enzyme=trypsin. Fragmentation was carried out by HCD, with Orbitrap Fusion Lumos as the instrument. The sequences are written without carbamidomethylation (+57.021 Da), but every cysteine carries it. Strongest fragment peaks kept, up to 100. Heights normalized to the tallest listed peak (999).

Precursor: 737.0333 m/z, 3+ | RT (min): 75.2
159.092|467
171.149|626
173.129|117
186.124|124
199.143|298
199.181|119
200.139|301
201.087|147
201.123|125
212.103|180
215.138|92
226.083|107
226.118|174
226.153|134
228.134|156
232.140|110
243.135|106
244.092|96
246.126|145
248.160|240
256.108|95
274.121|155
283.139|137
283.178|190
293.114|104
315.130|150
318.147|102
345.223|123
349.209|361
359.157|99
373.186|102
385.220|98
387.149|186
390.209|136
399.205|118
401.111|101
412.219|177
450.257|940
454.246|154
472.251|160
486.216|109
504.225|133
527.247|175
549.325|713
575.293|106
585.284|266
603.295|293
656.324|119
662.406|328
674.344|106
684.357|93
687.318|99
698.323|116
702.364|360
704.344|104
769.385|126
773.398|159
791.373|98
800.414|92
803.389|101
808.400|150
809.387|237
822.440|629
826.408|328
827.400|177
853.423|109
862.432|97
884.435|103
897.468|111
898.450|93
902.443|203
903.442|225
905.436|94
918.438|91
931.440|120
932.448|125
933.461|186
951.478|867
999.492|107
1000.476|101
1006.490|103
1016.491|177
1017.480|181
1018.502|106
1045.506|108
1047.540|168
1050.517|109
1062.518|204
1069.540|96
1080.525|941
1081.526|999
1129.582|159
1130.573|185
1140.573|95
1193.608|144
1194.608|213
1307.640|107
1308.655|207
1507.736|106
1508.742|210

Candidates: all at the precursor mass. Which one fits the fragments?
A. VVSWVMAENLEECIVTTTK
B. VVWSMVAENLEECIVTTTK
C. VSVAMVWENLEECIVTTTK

B, VVWSMVAENLEECIVTTTK. b and y ions matched: 18 for A, 20 for B and 14 for C.

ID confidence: 99%
Labelled peaks:
immonium W 159.092
a2 171.149
int(VT-CO) 173.129
b2 199.143
int(NL-CO) 200.139
int(AE) 201.087
int(VT) 201.123
int(LE-CO) 215.138
int(EN-H2O) 226.083
int(NL) 228.134
int(LE) 243.135
int(EN) 244.092
int(WS-CO) 246.126
y2 248.160
int(WS-H2O) 256.108
int(WS) 274.121
int(AEN) 315.130
int(SMV) 318.147
y3 349.209
int(VWS) 373.186
b3 385.220
y4 450.257
b4-H2O 454.246
b4 472.251
int(ENLE) 486.216
int(VWSM) 504.225
y5 549.325
b5-H2O 585.284
b5 603.295
y6 662.406
b6-H2O 684.357
b6 702.364
b7 773.398
y7 822.440
b8-H2O 884.435
b8 902.443
b8 M+1 903.442
y8-H2O 933.461
y8 951.478
b9 1016.491
y9-H2O 1062.518
y9 1080.525
y9 M+1 1081.526
b10 1129.582
y10 1193.608
y11 1307.640
y13 1507.736